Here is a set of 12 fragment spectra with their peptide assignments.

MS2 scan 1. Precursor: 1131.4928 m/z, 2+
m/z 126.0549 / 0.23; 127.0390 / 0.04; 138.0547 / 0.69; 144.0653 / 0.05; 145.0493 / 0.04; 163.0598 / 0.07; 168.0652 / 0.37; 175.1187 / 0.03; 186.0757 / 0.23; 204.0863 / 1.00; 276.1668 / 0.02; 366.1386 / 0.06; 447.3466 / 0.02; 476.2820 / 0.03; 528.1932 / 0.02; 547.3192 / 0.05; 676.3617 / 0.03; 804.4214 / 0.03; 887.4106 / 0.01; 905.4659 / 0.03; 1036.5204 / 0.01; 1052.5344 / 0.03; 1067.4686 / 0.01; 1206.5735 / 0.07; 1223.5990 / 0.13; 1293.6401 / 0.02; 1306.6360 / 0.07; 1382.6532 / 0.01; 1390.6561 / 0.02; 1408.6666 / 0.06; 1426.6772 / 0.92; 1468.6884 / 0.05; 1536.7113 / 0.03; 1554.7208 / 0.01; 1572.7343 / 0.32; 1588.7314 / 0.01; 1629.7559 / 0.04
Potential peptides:
1. GN[+1038.3751]FTQEASLTR 0.90
Modifications: an N-glycan of composition HexNAc2Hex3Fuc1 on N2; Formula: C91H148N18O48
Fragment annotation: 138.0547: ox HexNAc fragment, 144.0653: ox HexNAc fragment, 168.0652: ox HexNAc-2H2O, 175.1187: y1, 186.0757: ox HexNAc-H2O, 204.0863: ox HexNAc, 276.1668: y2, 366.1386: ox HexHexNAc, 476.2820: y4, 528.1932: ox Hex2HexNAc, 547.3192: y5, 676.3617: y6, 804.4214: y7, 905.4659: y8, 1052.5344: y9, 1223.5990: Y0, 1426.6772: Y1, 1572.7343: Y1+Fuc, 1629.7559: Y2

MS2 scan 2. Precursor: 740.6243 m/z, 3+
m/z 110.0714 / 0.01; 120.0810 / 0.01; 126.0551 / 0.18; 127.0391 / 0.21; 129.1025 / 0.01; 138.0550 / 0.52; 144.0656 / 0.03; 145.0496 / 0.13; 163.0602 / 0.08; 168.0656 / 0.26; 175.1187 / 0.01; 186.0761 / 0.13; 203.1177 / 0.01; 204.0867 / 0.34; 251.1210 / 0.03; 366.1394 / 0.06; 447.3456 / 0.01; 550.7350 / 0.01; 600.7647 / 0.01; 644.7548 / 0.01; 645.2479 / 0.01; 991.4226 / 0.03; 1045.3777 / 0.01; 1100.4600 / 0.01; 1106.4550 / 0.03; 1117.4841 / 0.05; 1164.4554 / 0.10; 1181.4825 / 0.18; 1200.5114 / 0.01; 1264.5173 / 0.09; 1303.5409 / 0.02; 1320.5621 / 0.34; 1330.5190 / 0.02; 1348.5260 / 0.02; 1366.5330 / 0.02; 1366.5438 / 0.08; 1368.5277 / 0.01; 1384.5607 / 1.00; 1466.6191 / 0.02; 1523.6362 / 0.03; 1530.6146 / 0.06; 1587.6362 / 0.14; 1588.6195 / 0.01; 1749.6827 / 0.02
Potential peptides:
1. FMDNHN[+1038.3751]M[+15.9949]TR 0.90
Modifications: an N-glycan of composition HexNAc2Hex3Fuc1 on N6 and oxidation on M7; Formula: C87H138N18O45S2
Fragment annotation: 110.0714: immonium H, 120.0810: immonium F, 138.0550: ox HexNAc fragment, 144.0656: ox HexNAc fragment, 168.0656: ox HexNAc-2H2O, 175.1187: y1, 186.0761: ox HexNAc-H2O, 204.0867: ox HexNAc, 251.1210: a2, 366.1394: ox HexHexNAc, 645.2479: b5, 1181.4825: Y0, 1384.5607: Y1, 1530.6146: Y1+Fuc, 1587.6362: Y2, 1749.6827: Y3

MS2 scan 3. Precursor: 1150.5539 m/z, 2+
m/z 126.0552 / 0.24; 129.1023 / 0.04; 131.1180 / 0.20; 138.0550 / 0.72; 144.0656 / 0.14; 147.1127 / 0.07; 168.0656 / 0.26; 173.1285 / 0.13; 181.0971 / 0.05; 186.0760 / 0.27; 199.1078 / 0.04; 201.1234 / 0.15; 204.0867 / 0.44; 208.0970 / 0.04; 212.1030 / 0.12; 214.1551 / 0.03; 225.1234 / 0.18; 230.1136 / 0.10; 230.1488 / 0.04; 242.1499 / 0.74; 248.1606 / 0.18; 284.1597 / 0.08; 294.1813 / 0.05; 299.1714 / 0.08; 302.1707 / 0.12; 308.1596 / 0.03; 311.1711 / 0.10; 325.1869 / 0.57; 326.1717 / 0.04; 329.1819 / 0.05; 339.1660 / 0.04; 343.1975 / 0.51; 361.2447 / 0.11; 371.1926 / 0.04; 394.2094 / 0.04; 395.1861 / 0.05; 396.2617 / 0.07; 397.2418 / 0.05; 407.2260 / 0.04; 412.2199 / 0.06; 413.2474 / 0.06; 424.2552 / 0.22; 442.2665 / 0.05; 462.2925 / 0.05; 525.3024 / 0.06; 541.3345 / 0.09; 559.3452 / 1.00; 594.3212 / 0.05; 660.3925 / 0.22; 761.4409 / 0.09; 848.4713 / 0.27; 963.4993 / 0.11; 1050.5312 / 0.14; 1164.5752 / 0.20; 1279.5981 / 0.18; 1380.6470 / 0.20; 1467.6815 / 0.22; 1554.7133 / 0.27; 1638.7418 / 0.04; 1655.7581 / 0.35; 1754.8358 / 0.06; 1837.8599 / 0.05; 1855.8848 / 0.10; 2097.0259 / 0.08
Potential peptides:
1. IQTVTSSTDNSDSTTPTLTK plus O-linked sugar of composition HexNAc1 (+203.079 Da), site not determined 0.90
Fragment annotation: 129.1023: y1-H2O, 138.0550: ox HexNAc fragment, 144.0656: ox HexNAc fragment, 147.1127: y1, 168.0656: ox HexNAc-2H2O, 173.1285: internal-TV-CO, 181.0971: internal-TP-H2O, 186.0760: ox HexNAc-H2O, 199.1078: internal-TP, 201.1234: internal-TV, 204.0867: ox HexNAc, 212.1030: internal-QT-H2O, 214.1551: a2, 225.1234: b2-NH3, 230.1136: internal-QT, 230.1488: y2-H2O, 242.1499: b2, 248.1606: y2, 284.1597: internal-TVT-H2O, 302.1707: internal-TVT, 311.1711: internal-QTV-H2O, 325.1869: b3-H2O, 326.1717: b3-NH3, 329.1819: internal-QTV, 343.1975: b3, 361.2447: y3, 424.2552: b4-H2O, 442.2665: b4, 462.2925: y4, 525.3024: b5-H2O, 541.3345: y5-H2O, 559.3452: y5, 660.3925: y6, 761.4409: y7, 848.4713: y8, 963.4993: y9, 1050.5312: y10, 1164.5752: y11, 1279.5981: y12, 1380.6470: y13, 1467.6815: y14, 1554.7133: y15, 1638.7418: y16-NH3, 1655.7581: y16, 1754.8358: y17, 1837.8599: y18-H2O, 1855.8848: y18, 2097.0259: Y0

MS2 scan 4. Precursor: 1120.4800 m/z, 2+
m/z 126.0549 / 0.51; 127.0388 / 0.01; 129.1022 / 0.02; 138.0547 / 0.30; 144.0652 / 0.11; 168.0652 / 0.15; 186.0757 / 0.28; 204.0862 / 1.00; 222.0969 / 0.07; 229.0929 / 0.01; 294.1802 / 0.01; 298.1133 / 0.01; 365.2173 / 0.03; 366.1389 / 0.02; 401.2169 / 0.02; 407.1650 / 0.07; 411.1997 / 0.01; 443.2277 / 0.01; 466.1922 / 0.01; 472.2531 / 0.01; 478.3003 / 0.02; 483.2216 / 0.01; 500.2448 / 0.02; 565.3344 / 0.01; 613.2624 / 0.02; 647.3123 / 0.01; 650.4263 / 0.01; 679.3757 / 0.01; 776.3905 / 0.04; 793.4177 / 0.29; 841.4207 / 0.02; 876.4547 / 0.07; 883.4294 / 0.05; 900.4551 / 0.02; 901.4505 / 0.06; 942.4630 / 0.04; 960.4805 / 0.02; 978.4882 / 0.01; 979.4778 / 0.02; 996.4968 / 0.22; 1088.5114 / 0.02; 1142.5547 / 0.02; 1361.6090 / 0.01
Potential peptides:
1. N[+1444.5339]NSLAFK isolated at M+2 0.90
Modifications: an N-glycan of composition HexNAc4Hex3Fuc1 on N1; Formula: C91H148N14O50
Fragment annotation: 129.1022: y1-H2O, 138.0547: ox HexNAc fragment, 144.0652: ox HexNAc fragment, 168.0652: ox HexNAc-2H2O, 186.0757: ox HexNAc-H2O, 204.0862: ox HexNAc, 229.0929: b2, 294.1802: y2, 298.1133: b3-H2O, 365.2173: y3, 366.1389: ox HexHexNAc, 411.1997: b4-H2O, 472.2531: a5, 478.3003: y4, 483.2216: b5-NH3, 500.2448: b5, 565.3344: y5, 647.3123: b6, 679.3757: y6, 793.4177: Y0, 996.4968: Y1, 1142.5547: Y1+Fuc

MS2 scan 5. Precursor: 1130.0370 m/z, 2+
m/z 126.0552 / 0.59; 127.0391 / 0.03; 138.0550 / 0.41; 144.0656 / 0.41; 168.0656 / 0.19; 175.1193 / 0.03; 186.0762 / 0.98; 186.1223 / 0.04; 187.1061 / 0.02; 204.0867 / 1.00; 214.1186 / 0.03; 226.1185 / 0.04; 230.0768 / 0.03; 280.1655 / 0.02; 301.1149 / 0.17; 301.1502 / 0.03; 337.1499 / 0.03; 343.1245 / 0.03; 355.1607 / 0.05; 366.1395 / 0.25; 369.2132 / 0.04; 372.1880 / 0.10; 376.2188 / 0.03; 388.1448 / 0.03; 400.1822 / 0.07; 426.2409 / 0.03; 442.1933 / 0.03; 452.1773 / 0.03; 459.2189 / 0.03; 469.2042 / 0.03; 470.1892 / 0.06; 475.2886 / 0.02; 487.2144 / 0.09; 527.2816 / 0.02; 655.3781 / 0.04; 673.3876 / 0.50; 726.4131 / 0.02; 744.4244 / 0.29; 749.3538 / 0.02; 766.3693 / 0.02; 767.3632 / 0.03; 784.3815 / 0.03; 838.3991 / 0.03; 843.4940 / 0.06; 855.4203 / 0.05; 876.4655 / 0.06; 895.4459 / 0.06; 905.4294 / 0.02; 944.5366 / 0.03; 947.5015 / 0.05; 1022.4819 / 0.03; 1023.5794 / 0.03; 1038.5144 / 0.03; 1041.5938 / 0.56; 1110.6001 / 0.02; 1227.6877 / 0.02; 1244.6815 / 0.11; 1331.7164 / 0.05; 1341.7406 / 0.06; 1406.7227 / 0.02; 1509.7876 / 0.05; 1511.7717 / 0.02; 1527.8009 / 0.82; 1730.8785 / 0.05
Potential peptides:
1. ADN[+730.2644]VSPTVAPTVQTK isolated at M+1 0.90
Modifications: an N-glycan of composition HexNAc2Hex2 on N3; Formula: C93H156N20O44
Fragment annotation: 138.0550: ox HexNAc fragment, 144.0656: ox HexNAc fragment, 168.0656: ox HexNAc-2H2O, 186.0762: ox HexNAc-H2O, 186.1223: internal-NV-CO, 187.1061: internal-VS, 204.0867: ox HexNAc, 214.1186: internal-NV, 230.0768: internal-DN, 301.1149: b3, 301.1502: internal-NVS, 366.1395: ox HexHexNAc, 369.2132: internal-PTVA, 372.1880: a4, 376.2188: y3, 400.1822: b4, 459.2189: a5, 469.2042: b5-H2O, 470.1892: b5-NH3, 475.2886: y4, 487.2144: b5, 527.2816: internal-PTVQT, 655.3781: y6-H2O, 673.3876: y6, 726.4131: y7-H2O, 744.4244: y7, 766.3693: b8-H2O, 767.3632: b8-NH3, 784.3815: b8, 838.3991: b9-NH3, 843.4940: y8, 855.4203: b9, 944.5366: y9, 1023.5794: y10-H2O, 1041.5938: y10, 1227.6877: y12, 1341.7406: y13, 1527.8009: Y0, 1730.8785: Y1

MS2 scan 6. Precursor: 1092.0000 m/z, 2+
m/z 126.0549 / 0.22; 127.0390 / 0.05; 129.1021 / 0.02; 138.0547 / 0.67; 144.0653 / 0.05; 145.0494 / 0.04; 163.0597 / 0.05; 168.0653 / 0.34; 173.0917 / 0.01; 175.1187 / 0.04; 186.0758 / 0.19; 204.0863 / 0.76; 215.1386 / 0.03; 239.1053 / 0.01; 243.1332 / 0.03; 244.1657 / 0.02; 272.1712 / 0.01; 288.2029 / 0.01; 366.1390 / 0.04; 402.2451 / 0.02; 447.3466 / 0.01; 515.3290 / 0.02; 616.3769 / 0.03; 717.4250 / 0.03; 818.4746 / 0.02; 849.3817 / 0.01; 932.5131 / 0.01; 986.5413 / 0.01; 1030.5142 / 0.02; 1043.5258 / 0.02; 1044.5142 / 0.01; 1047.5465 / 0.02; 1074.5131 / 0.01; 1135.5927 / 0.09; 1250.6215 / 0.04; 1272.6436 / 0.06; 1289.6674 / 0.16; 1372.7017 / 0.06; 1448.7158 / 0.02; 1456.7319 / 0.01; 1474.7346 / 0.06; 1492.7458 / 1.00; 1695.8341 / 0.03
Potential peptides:
1. IEDN[+892.3172]TTTLNLR isolated at M+1 0.90
Modifications: an N-glycan of composition HexNAc2Hex3 on N4; Formula: C87H148N18O46
Fragment annotation: 138.0547: ox HexNAc fragment, 144.0653: ox HexNAc fragment, 168.0653: ox HexNAc-2H2O, 175.1187: y1, 186.0758: ox HexNAc-H2O, 204.0863: ox HexNAc, 215.1386: a2, 243.1332: b2, 288.2029: y2, 366.1390: ox HexHexNAc, 402.2451: y3, 515.3290: y4, 616.3769: y5, 717.4250: y6, 818.4746: y7, 932.5131: y8, 1030.5142: y9-NH3, 1047.5465: y9, 1289.6674: Y0, 1492.7458: Y1, 1695.8341: Y2

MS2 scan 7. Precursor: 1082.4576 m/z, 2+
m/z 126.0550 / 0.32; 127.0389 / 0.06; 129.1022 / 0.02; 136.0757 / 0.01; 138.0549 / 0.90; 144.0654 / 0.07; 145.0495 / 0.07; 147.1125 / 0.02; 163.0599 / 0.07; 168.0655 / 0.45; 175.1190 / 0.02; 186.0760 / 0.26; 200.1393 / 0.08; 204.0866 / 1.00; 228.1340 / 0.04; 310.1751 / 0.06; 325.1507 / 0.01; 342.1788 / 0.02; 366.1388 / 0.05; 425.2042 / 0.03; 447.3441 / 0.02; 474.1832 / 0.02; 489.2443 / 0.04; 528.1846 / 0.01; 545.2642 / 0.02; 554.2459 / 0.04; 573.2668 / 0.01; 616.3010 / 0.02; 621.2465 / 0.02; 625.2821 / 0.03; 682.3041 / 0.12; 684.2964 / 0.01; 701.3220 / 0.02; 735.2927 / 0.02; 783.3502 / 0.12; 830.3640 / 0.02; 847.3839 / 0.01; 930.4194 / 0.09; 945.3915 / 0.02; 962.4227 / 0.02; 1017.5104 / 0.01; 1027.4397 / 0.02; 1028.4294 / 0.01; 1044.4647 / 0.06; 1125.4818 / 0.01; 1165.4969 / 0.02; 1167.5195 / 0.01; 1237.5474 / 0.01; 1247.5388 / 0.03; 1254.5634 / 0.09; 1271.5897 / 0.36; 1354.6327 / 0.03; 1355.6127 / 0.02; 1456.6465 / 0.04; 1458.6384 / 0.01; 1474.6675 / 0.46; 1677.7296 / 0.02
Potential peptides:
1. NLN[+892.3172]FTGAEDYK 0.90
Modifications: an N-glycan of composition HexNAc2Hex3 on N3; Formula: C90H138N16O45
Fragment annotation: 129.1022: y1-H2O, 136.0757: immonium Y, 138.0549: ox HexNAc fragment, 144.0654: ox HexNAc fragment, 147.1125: y1, 168.0655: ox HexNAc-2H2O, 186.0760: ox HexNAc-H2O, 200.1393: a2, 204.0866: ox HexNAc, 228.1340: b2, 310.1751: y2, 325.1507: b3-NH3, 342.1788: b3, 366.1388: ox HexHexNAc, 425.2042: y3, 489.2443: b4, 554.2459: y4, 573.2668: b5-NH3, 625.2821: y5, 682.3041: y6, 701.3220: b7-NH3, 783.3502: y7, 830.3640: b8-NH3, 930.4194: y8, 945.3915: b9-NH3, 962.4227: b9, 1027.4397: y9-NH3, 1044.4647: y9, 1125.4818: b10, 1271.5897: Y0, 1474.6675: Y1

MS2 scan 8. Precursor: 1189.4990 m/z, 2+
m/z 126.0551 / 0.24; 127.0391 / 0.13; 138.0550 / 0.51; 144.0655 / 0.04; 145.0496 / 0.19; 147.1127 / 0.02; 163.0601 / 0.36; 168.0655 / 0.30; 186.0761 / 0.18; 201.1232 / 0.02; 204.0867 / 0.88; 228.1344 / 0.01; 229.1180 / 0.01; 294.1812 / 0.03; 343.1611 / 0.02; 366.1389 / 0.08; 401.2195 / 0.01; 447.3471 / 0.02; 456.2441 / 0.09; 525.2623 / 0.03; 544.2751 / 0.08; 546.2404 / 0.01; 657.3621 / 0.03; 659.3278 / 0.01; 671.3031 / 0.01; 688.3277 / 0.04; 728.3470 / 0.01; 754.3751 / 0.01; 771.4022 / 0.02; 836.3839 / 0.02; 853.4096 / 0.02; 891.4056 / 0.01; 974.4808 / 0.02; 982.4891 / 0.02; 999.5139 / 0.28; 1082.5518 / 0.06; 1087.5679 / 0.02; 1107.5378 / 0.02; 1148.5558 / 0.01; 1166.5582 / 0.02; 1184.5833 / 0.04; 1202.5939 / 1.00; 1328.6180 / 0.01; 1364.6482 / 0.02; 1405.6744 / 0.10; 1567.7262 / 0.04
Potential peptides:
1. DIN[+1378.4757]LSYFK 0.90
Modifications: an N-glycan of composition HexNAc2Hex6 on N3; Formula: C99H156N12O54
Fragment annotation: 138.0550: ox HexNAc fragment, 144.0655: ox HexNAc fragment, 147.1127: y1, 168.0655: ox HexNAc-2H2O, 186.0761: ox HexNAc-H2O, 201.1232: a2, 204.0867: ox HexNAc, 228.1344: internal-IN, 229.1180: b2, 294.1812: y2, 343.1611: b3, 366.1389: ox HexHexNAc, 456.2441: b4, 525.2623: b5-H2O, 544.2751: y4, 657.3621: y5, 688.3277: b6-H2O, 754.3751: y6-NH3, 771.4022: y6, 836.3839: b7-NH3, 853.4096: b7, 999.5139: Y0, 1202.5939: Y1, 1405.6744: Y2, 1567.7262: Y3

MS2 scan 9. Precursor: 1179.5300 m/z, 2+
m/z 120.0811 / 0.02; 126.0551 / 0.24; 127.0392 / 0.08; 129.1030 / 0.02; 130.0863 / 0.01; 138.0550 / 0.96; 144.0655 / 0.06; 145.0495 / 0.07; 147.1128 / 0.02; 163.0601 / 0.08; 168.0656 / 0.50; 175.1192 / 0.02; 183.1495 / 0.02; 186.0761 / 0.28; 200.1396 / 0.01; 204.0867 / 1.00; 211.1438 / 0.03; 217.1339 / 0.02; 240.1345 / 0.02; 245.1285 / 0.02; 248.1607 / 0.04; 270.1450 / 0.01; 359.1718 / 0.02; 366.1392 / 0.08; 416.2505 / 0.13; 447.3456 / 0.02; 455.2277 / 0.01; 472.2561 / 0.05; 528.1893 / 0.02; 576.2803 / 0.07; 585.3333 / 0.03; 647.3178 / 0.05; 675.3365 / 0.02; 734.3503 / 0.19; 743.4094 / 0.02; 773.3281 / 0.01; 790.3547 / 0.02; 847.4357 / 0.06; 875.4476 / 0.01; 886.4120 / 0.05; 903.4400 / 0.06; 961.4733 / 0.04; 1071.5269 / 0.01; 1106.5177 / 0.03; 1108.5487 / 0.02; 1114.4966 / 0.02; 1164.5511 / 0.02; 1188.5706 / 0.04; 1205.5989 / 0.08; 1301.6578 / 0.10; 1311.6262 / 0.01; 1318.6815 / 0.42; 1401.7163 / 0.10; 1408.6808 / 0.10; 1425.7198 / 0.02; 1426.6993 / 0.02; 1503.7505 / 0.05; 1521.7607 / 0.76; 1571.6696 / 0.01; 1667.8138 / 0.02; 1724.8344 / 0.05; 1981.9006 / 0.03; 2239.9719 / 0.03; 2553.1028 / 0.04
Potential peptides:
1. IPFN[+1038.3751]ISAC[+57.0215]PATK isolated at M+1 0.90
Modifications: an N-glycan of composition HexNAc2Hex3Fuc1 on N4 and carbamidomethylation on C8; Formula: C99H161N17O46S
Fragment annotation: 120.0811: immonium F, 129.1030: y1-H2O, 130.0863: y1-NH3, 138.0550: ox HexNAc fragment, 144.0655: ox HexNAc fragment, 147.1128: y1, 168.0656: ox HexNAc-2H2O, 183.1495: a2, 186.0761: ox HexNAc-H2O, 204.0867: ox HexNAc, 211.1438: b2, 217.1339: internal-PF-CO, 245.1285: internal-PF, 248.1607: y2, 270.1450: internal-PAT, 359.1718: internal-PFN, 366.1392: ox HexHexNAc, 416.2505: y4, 455.2277: b4-NH3, 472.2561: b4, 528.1893: ox Hex2HexNAc, 576.2803: y5, 647.3178: y6, 734.3503: y7, 743.4094: b7, 847.4357: y8, 875.4476: a8, 886.4120: b8-NH3, 903.4400: b8, 961.4733: y9, 1071.5269: b10, 1108.5487: y10, 1188.5706: y11-NH3, 1205.5989: y11, 1318.6815: Y0, 1521.7607: Y1, 1667.8138: Y1+Fuc, 1724.8344: Y2

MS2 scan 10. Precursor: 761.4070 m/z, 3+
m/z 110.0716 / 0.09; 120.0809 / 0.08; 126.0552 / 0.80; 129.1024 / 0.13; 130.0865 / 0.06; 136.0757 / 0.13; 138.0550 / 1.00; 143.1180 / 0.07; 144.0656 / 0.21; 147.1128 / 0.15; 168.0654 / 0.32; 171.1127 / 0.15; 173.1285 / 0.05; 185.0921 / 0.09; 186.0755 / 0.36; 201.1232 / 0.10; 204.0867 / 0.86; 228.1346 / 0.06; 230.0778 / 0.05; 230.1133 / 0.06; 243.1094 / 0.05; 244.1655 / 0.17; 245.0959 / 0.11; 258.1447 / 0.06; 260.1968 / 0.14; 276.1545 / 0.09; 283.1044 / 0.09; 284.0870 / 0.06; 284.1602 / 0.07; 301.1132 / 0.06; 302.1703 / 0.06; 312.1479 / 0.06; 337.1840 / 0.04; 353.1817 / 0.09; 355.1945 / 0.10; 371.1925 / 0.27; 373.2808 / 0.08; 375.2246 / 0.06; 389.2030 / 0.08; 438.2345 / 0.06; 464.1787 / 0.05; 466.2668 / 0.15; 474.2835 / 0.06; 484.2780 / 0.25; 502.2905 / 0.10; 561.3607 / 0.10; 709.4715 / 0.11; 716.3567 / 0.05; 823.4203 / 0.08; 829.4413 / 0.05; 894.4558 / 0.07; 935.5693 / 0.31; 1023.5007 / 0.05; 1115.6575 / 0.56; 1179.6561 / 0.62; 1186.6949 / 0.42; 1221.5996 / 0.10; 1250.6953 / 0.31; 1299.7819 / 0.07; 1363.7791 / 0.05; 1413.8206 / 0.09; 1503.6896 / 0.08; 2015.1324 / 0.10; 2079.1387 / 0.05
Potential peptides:
1. VATTTQNIAPM[+15.9949]PEIRPVPK + O-linked sugar of composition HexNAc1 (+203.079 Da) (site open) 0.90
Fragment annotation: 129.1024: y1-H2O, 130.0865: y1-NH3, 138.0550: ox HexNAc fragment, 143.1180: a2, 144.0656: ox HexNAc fragment, 147.1128: y1, 168.0654: ox HexNAc-2H2O, 171.1127: b2, 186.0755: ox HexNAc-H2O, 204.0867: ox HexNAc, 228.1346: internal-NI, 230.1133: internal-TQ, 243.1094: internal-QN, 244.1655: y2, 245.0959: internal-PM[+15.9949], 355.1945: b4-H2O, 709.4715: y6, 716.3567: b7, 829.4413: b8, 935.5693: y8, 1115.6575: y10-CH4SO, 1179.6561: y10, 1186.6949: y11-CH4SO, 1250.6953: y11, 1299.7819: y12-CH4SO, 1363.7791: y12, 1413.8206: y13-CH4SO, 2079.1387: Y0

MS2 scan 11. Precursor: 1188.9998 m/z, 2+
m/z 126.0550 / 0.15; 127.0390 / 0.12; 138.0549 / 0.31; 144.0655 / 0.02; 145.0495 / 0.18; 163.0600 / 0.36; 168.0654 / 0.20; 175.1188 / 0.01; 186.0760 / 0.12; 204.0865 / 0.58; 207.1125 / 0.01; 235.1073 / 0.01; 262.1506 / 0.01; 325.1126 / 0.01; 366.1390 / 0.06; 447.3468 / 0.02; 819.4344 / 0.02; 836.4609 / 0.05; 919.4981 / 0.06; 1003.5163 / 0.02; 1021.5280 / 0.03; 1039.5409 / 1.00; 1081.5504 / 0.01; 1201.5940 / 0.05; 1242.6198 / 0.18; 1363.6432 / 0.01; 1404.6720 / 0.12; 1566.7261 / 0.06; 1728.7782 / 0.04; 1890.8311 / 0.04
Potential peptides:
1. SFLN[+1540.5285]LSR 0.90
Modifications: an N-glycan of composition HexNAc2Hex7 on N4; Formula: C95H157N13O56
Fragment annotation: 138.0549: ox HexNAc fragment, 144.0655: ox HexNAc fragment, 168.0654: ox HexNAc-2H2O, 175.1188: y1, 186.0760: ox HexNAc-H2O, 204.0865: ox HexNAc, 207.1125: a2, 235.1073: b2, 262.1506: y2, 366.1390: ox HexHexNAc, 836.4609: Y0, 1039.5409: Y1, 1242.6198: Y2, 1404.6720: Y3, 1566.7261: Y4, 1728.7782: Y5

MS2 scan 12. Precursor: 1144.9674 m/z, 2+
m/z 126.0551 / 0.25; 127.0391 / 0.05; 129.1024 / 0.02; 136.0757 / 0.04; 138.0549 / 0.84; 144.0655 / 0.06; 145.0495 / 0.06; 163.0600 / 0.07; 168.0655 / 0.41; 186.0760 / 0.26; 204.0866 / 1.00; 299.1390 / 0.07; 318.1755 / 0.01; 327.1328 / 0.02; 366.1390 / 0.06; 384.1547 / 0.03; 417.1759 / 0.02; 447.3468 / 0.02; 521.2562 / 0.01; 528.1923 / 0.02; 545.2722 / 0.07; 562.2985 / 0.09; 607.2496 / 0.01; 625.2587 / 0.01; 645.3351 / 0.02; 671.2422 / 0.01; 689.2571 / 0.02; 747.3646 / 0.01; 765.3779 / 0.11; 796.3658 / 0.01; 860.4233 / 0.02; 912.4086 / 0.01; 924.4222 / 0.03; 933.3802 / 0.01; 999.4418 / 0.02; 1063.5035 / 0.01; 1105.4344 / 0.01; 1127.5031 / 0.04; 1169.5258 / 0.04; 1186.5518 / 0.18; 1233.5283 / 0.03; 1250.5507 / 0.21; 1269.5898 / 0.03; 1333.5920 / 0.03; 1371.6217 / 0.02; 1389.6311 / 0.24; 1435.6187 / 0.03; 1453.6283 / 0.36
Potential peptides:
1. YYGASM[+15.9949]PFGNK, glycosylated (about 1038 Da of glycan, composition uncertain) 0.90
Fragment annotation: 129.1024: y1-H2O, 136.0757: immonium Y, 138.0549: ox HexNAc fragment, 144.0655: ox HexNAc fragment, 168.0655: ox HexNAc-2H2O, 186.0760: ox HexNAc-H2O, 204.0866: ox HexNAc, 299.1390: a2, 318.1755: y3, 327.1328: b2, 366.1390: ox HexHexNAc, 384.1547: b3, 528.1923: ox Hex2HexNAc, 545.2722: y5-NH3, 562.2985: y5, 625.2587: b6-CH4SO, 645.3351: y6-CH4SO, 671.2422: b6-H2O, 689.2571: b6, 796.3658: y7, 860.4233: y9-CH4SO, 924.4222: y9, 933.3802: b8, 1250.5507: Y0, 1453.6283: Y1

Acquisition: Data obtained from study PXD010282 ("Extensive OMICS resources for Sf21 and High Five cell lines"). Species listed for the study: Spodoptera frugiperda and Trichoplusia ni. The protease here was trypsin. The software merged each recognised isotope cluster into one peak at charge 1.